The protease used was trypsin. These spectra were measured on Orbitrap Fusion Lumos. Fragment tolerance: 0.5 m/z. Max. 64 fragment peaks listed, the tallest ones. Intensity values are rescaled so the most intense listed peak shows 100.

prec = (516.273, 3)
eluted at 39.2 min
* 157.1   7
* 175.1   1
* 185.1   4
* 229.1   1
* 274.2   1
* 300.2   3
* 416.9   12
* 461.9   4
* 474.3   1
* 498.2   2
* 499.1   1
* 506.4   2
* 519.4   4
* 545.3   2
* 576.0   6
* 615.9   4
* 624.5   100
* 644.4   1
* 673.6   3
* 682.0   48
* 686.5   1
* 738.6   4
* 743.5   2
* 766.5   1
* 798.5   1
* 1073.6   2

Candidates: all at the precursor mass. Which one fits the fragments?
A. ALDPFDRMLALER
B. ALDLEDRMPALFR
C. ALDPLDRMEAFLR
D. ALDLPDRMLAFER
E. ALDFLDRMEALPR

Choice C (ALDPLDRMEAFLR). Matched b and y ions per candidate: 9 for A, 8 for B, 12 for C, 10 for D and 8 for E.

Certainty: secure
Peak identities: 624.5 (y10^2), 682.0 (y11^2), 416.9 (y10^3), 576.0 (y9^2), 185.1 (b2), 519.4 (y8^2), 738.6 (y12^2), 461.9 (y7^2), 300.2 (b3), 506.4 (y4), 175.1 (y1), 766.5 (y6)